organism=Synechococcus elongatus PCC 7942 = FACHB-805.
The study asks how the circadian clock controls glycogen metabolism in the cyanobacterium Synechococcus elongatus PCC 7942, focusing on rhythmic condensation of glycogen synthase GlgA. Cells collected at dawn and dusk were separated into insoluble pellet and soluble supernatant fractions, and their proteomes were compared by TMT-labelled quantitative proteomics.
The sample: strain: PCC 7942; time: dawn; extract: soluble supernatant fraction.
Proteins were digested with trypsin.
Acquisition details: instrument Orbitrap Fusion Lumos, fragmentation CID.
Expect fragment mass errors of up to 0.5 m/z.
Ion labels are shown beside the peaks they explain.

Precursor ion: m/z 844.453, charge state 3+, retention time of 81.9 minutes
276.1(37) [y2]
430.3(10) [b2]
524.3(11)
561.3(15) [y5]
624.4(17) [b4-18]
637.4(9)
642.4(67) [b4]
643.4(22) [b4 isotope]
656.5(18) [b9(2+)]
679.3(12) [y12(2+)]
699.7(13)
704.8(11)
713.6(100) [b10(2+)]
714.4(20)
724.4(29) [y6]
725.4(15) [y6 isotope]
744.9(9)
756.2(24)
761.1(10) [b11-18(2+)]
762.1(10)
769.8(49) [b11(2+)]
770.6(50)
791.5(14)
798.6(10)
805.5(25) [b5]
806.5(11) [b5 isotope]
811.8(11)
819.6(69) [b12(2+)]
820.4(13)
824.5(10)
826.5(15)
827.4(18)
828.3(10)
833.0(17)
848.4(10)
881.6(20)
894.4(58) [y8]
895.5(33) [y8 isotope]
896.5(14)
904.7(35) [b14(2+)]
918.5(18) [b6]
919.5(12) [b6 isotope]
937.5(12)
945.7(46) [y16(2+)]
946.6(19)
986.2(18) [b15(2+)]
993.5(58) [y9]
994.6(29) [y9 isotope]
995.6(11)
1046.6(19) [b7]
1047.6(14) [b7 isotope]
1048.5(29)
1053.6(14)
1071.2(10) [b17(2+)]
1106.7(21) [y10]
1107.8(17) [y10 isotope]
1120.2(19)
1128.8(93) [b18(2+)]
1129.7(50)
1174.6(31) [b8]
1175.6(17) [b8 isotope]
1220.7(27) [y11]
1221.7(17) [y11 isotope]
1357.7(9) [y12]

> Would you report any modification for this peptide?
Yes, the peptide carries a TMT 6/10/11-plex tag on the N-terminus.

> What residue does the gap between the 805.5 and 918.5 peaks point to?
The difference is 113.0, which corresponds to leucine or isoleucine (L/I), residue mass 113.1.

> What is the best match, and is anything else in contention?
- [+229.1629]-SLPDYLQQHNIVGIYGIDTR - 99%

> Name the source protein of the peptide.
Carbamoyl phosphate synthase small chain (carA, Q31LB7), residues 111 to 130; it is shared, with other genes numbering 1.

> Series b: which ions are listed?
b2, b4, b5, b6, b7, b8, b9, b10, b11, b12, b14, b15, b17 and b18.

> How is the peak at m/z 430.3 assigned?
m/z 430.3 is due to b2, that is, the first 2 residues (SL), charge 1+.